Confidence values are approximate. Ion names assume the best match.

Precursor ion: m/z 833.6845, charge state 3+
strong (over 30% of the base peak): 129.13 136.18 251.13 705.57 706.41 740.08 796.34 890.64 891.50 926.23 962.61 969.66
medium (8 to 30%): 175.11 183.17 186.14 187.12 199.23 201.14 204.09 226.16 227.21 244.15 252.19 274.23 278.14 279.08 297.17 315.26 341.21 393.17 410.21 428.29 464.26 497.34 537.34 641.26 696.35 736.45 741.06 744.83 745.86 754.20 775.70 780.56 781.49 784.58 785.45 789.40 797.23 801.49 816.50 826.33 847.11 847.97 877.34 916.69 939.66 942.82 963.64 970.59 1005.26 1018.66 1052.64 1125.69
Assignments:
* 175.11 = y1
* 537.34 = y4
* 781.49 = y6
* 705.57 = y12²⁺
* 939.66 = y16²⁺
* 1018.66 = y18²⁺
* 279.08 = b2
* 393.17 = b3
* 464.26 = b4
* 244.15 = y2-H2O
* 740.08 = y13-H3PO4²⁺
* 796.34 = y14-H3PO4²⁺
* 847.11 = y15-H3PO4²⁺
* 890.64 = y16-H3PO4²⁺
* 926.23 = y17-H3PO4²⁺
* 969.66 = y18-H3PO4²⁺
* 1005.26 = y19-H3PO4²⁺
* 251.13 = a2
* 136.18 = imm Y
Leading candidate: DYNASASTIS(ph)PPSSMEEDKFSR (very likely, 85%) or DYNASASTISPPSS(ph)MEEDKFSR (long shot, 5%) or DYNASASTISPPS(ph)SMEEDKFSR (long shot, 5%)
The doubt is over which residue is modified.
Modified residues: phosphorylation on S10 | Molecular formula: C101H156N27O43PS | Monoisotopic mass: 2498.0309 Da | Precursor error: +0.3 ppm | Matched intensity: 43% | Backbone bonds with an ion: 8 of 21 | Species: Homo sapiens

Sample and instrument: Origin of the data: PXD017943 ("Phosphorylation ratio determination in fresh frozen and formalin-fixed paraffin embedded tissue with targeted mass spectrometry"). Derived from Homo sapiens. Spectra were acquired on Orbitrap Fusion Lumos. Fragments were measured at unit resolution, so match them within 0.5 m/z.